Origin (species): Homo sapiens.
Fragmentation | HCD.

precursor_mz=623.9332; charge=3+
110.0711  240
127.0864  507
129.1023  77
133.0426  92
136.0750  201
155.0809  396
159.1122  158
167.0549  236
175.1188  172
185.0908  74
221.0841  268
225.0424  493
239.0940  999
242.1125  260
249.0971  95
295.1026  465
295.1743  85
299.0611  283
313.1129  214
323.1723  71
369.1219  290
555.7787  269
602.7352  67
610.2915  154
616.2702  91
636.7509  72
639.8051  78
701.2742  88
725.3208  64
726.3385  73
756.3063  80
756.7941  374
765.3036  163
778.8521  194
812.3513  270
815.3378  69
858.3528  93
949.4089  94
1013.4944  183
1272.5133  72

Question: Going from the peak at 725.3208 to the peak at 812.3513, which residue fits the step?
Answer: Measured gap 87.0305 versus residue mass 87.0320: a match to serine (S).

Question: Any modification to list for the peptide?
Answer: Yes, the following: carbamidomethylation on C7 and deamidation on N11.

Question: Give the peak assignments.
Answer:
mz,ion
110.07,H immonium
127.09,a2
133.04,C(cam) immonium
136.08,Y immonium
155.08,b2
175.12,y1
185.09,PS internal
242.11,b3
323.17,b4-18
610.29,y5
636.75,y10^2
701.27,y11^2
725.32,y6
756.31,y12-18^2
756.79,y12-17^2
765.30,y12^2
812.35,y7
858.35,y14^2
949.41,y8
1272.51,y10

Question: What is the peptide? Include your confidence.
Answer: GPSVQEC[Carbamidomethyl]YHSN[Deamidated]GQSYR
Probability correct: 99%
Runners-up: none close

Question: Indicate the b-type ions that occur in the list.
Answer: b2 and b3.

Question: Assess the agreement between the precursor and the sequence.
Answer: Theoretical m/z 623.9322; mass error +1.6 ppm.